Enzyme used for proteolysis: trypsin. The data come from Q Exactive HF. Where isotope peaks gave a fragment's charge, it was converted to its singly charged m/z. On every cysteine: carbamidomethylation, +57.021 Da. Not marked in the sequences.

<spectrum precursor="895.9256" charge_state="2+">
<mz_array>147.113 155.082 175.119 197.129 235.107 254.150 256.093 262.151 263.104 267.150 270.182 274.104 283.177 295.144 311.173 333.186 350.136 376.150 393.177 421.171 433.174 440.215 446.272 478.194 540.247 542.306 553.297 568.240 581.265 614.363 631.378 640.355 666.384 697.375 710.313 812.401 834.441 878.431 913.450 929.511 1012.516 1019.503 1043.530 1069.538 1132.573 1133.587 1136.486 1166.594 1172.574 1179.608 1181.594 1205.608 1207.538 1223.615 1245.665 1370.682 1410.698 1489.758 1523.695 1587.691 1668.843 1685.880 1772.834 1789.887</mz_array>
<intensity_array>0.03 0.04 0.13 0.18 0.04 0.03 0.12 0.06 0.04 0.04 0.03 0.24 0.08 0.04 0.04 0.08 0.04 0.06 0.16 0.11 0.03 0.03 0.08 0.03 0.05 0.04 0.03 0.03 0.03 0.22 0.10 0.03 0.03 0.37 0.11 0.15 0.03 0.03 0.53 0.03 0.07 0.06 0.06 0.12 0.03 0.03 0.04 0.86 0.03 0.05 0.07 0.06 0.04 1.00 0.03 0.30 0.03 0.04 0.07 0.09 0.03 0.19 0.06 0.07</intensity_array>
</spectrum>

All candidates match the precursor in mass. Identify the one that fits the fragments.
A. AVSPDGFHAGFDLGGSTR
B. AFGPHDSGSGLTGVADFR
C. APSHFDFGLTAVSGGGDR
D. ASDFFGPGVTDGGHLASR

Answer: D, ASDFFGPGVTDGGHLASR. Compare the matched b and y ions: 1 for A, 2 for B, 2 for C and 16 for D.

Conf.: 0.99
Matched peaks: [(155.082, "internal GP"), (175.119, "y1"), (235.107, "internal DF-CO"), (254.150, "internal PGV"), (256.093, "b3-H2O"), (262.151, "y2"), (263.104, "internal DF"), (267.150, "internal FF-CO"), (274.104, "b3"), (295.144, "internal FF"), (311.173, "internal GPGV"), (333.186, "y3"), (350.136, "internal SDF"), (393.177, "a4"), (421.171, "b4"), (446.272, "y4"), (540.247, "a5"), (568.240, "b5"), (640.355, "y6"), (697.375, "y7"), (812.401, "y8"), (913.450, "y9"), (1012.516, "y10"), (1069.538, "y11"), (1166.594, "y12"), (1205.608, "y13-H2O"), (1223.615, "y13"), (1370.682, "y14")]